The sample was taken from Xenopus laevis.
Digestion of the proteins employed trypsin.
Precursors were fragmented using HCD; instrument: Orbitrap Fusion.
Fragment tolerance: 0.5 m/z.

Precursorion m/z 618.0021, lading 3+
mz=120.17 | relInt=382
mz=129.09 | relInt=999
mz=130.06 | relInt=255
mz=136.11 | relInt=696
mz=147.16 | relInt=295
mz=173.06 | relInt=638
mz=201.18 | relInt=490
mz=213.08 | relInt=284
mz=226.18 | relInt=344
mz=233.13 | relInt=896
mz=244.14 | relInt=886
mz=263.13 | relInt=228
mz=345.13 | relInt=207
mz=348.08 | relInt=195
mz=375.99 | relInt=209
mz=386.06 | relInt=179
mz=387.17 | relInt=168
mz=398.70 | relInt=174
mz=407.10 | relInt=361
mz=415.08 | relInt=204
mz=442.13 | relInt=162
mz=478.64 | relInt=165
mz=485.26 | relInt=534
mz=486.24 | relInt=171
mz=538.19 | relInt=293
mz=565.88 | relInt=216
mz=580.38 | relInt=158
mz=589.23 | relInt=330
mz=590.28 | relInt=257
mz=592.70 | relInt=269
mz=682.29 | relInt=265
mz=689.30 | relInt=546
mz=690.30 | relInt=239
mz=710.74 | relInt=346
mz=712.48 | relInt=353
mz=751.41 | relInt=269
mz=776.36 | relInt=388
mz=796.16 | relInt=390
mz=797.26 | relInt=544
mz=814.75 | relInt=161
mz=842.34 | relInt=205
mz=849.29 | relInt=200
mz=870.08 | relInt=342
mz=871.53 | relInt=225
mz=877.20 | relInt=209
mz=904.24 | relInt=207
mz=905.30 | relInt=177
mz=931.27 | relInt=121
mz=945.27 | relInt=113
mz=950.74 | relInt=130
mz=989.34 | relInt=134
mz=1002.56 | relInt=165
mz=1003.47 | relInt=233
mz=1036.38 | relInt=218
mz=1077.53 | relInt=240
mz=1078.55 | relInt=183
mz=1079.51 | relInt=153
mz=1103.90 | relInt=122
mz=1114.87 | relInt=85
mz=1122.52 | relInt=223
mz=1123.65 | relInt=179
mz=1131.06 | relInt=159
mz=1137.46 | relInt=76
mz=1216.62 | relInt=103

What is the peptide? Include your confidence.
IFDEAAKEVVLVMYPK (almost certain)

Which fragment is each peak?
120.17 -> imm F | 129.09 -> y1-18 | 136.11 -> imm Y | 147.16 -> y1 | 226.18 -> y2-18 | 233.13 -> a2 | 244.14 -> y2 | 348.08 -> a3 | 375.99 -> b3 or y6(2+) | 407.10 -> y3 | 538.19 -> y4 | 580.38 -> y15(3+) | 796.16 -> y14(2+) or b14-18(2+) | 849.29 -> y7 | 870.08 -> y15(2+) | 904.24 -> b8 | 1003.47 -> b9 | 1077.53 -> y9 | 1078.55 -> y9+i